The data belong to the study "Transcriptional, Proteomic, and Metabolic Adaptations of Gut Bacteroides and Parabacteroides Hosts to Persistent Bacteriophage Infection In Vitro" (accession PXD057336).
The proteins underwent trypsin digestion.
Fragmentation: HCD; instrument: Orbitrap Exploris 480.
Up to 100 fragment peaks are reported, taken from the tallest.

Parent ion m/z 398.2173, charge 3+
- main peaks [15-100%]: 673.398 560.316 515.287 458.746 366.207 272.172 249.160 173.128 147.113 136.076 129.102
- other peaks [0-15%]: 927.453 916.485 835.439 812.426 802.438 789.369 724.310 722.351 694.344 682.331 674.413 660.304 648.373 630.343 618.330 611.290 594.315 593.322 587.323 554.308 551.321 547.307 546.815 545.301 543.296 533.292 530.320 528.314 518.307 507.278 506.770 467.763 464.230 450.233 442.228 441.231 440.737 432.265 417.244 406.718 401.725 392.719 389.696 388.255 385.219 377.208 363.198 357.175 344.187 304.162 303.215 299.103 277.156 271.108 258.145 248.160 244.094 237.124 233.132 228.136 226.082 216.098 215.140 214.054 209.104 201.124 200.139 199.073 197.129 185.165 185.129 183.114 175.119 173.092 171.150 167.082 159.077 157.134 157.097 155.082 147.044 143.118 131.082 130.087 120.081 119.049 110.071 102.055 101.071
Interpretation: YLNELQERK
Conf.: near certain, 99%
Close rivals: none
Modified residues: none | Elemental formula: C52H85N15O17 | Calculated mass: 1191.6248 Da | Matched intensity: 54% | Bonds covered: 7 of 8 | Precursor neutral mass: 1191.630 Da | Order not shown by the fragments: Q6-E7
Peak assignments:
ion	m/z
immonium Q	101.07
immonium E	102.06
y1-H2O	129.10
y1-NH3	130.09
immonium Y	136.08
y1	147.11
internal LN-CO	200.14
internal NE-CO	216.10
internal NE-H2O	226.08
internal LN	228.14
internal NE	244.09
a2	249.16
b2	277.16
y2	303.22
internal LNE	357.18
a3	363.20
y6-H2O 2+	392.72
y6 2+	401.73
y7-NH3 2+	450.23
y7 2+	458.75
y8-NH3 2+	506.77
y8 2+	515.29
y4-NH3	543.30
y4	560.32
y5	673.40
y6	802.44
y7	916.49